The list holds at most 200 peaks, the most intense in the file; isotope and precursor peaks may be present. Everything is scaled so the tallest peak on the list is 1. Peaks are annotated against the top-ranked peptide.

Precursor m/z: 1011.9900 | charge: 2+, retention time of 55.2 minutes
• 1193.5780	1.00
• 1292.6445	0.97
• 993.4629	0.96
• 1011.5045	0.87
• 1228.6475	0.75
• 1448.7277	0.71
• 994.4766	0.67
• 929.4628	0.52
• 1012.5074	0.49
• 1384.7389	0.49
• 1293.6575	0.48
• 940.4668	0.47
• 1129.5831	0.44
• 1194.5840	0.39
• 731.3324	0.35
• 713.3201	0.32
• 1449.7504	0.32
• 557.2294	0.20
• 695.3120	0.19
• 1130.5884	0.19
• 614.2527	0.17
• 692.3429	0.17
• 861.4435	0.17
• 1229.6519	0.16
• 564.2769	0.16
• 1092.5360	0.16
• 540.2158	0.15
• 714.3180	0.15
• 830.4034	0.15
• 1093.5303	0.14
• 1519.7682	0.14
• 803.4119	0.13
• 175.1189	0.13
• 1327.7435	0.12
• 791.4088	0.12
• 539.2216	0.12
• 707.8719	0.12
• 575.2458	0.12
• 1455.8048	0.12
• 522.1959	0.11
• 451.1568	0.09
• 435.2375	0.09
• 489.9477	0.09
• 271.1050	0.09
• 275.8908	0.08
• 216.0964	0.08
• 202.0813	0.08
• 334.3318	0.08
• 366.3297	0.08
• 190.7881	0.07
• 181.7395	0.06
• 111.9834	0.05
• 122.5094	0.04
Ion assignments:
y1 175.1189
b3 202.0813
internal-SQ 216.0964
b4-H2O 271.1050
y3 435.2375
b7-H2O 557.2294
y4 564.2769
b7 575.2458
b8-H2O 614.2527
y5 692.3429
b9-H2O 713.3201
b9-H2O isotope 714.3180
b9 731.3324
y6 791.4088
b10 830.4034
y8-CH4SO 929.4628
y8 993.4629
y9 1092.5360
y9 isotope 1093.5303
y10-CH4SO 1129.5831
y10-CH4SO isotope 1130.5884
y10 1193.5780
y10 isotope 1194.5840
y11-CH4SO 1228.6475
y11-CH4SO isotope 1229.6519
y11 1292.6445
y11 isotope 1293.6575
y13-CH4SO 1384.7389
y13 1448.7277
y14 1519.7682
Best candidate: SGGSSQAGVVTVSDVQELM(+15.99)R
Estimated confidence: 99%
Could also be: none found
Modifications: oxidation on M19; Molecular formula: C81H139N25O33S; Precursor mass error: -1.6 ppm; Protein match: 26S proteasome non-ATPase regulatory subunit 9 (PSMD9, O00233); Location: 9-28; Taxon: Homo sapiens; Neutral mass: 2021.965 Da

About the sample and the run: Sampled organism(s): Homo sapiens. Peptides were fragmented with HCD.